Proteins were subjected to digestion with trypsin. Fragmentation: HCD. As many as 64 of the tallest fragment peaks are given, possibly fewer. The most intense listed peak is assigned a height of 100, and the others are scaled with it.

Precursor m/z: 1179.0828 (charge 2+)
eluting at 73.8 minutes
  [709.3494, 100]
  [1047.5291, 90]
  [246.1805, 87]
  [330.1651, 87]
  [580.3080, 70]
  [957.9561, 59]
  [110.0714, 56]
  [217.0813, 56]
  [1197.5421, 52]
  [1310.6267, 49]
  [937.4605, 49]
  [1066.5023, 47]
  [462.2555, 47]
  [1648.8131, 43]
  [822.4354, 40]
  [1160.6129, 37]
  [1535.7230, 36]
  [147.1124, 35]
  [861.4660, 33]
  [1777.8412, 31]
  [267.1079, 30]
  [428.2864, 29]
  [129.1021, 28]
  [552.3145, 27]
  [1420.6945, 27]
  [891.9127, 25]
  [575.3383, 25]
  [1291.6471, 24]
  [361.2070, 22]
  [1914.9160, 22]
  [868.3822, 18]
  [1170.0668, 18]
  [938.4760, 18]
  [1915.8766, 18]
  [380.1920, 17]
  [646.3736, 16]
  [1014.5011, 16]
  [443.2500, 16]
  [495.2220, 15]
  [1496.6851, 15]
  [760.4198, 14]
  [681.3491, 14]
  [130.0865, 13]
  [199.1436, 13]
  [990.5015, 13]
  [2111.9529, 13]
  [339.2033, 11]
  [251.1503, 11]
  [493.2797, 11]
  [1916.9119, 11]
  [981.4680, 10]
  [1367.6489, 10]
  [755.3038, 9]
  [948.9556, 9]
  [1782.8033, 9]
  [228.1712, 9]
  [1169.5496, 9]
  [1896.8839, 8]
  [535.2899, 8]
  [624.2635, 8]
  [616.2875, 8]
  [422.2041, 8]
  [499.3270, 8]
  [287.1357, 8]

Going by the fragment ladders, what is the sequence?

Precursor: m/z 1179.0828; charge: 2+; neutral mass: 2356.151 Da.

y ladder (C-terminus first), start = water + proton (19.018):
y1 147.1124: +128.0946 = K
y2 246.1805: +99.0681 = V
y3 361.2070: +115.0265 = D
y4 462.2555: +101.0485 = T
y5 575.3383: +113.0828 = L/I
y6 646.3736: +71.0353 = A
y7 760.4198: +114.0462 = N
y8 861.4660: +101.0462 = T
y9 990.5015: +129.0355 = E
y10 1047.5291: +57.0276 = G
y11 1160.6129: +113.0838 = L/I
y12 1291.6471: +131.0342 = M
y13 1420.6945: +129.0474 = E
y14 1535.7230: +115.0285 = D
y15 1648.8131: +113.0901 = L/I
y16 1777.8412: +129.0281 = E
y17 1914.9160: +137.0748 = H
The whole peptide (MH+) lies 442.24 above the last y ion, matching an unread stretch

For the b series, read from the N-terminus and start from a proton (1.007):
b2 217.0813: +216.0740 = a gap, perhaps D + T, or E + S
b3 330.1651: +113.0838 = L/I
b4 443.2500: +113.0849 = L/I
b5 580.3080: +137.0580 = H
b6 709.3494: +129.0414 = E
b7 822.4354: +113.0860 = L/I
b8 937.4605: +115.0251 = D
b9 1066.5023: +129.0418 = E
b10 1197.5421: +131.0398 = M
b11 1310.6267: +113.0846 = L/I
b12 1367.6489: +57.0222 = G
b13 1496.6851: +129.0362 = E
b? 1782.8033: +286.1182 = an unread stretch

Combined: <gap 216.0740>LLHELDEMLGETNALTDVK. These steps give only the mass of each gap. L stands for leucine or isoleucine, which have the same mass.

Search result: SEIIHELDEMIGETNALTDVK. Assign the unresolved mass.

216.0740 Da is SE, whose residues add up to 216.075.
Calculated mass 2356.147 Da; observed 2356.151 Da.

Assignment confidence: confident
Matched peaks: 110.0714 = H immonium, 129.1021 = y(1)-H2O, 130.0865 = y(1)-NH3, 147.1124 = y(1), 217.0813 = b(2), 228.1712 = y(2)-H2O, 246.1805 = y(2), 251.1503 = int IH, 267.1079 = int HE, 287.1357 = int TNA, 330.1651 = b(3), 361.2070 = y(3), 380.1920 = int IHE, 443.2500 = b(4), 462.2555 = y(4), 495.2220 = int HELD, 552.3145 = a(5), 575.3383 = y(5), 580.3080 = b(5), 646.3736 = y(6), 709.3494 = b(6), 760.4198 = y(7), 822.4354 = b(7), 861.4660 = y(8), 891.9127 = b(16)²⁺, 937.4605 = b(8), 948.9556 = y(17)-H2O²⁺, 957.9561 = y(17)²⁺, 990.5015 = y(9), 1014.5011 = y(18)²⁺, 1047.5291 = y(10), 1066.5023 = b(9), 1160.6129 = y(11), 1169.5496 = a(10), 1170.0668 = p-H2O²⁺, 1197.5421 = b(10), 1291.6471 = y(12), 1310.6267 = b(11), 1367.6489 = b(12), 1420.6945 = y(13), 1496.6851 = b(13), 1535.7230 = y(14), 1648.8131 = y(15), 1777.8412 = y(16), 1782.8033 = b(16), 1896.8839 = y(17)-H2O, 1914.9160 = y(17)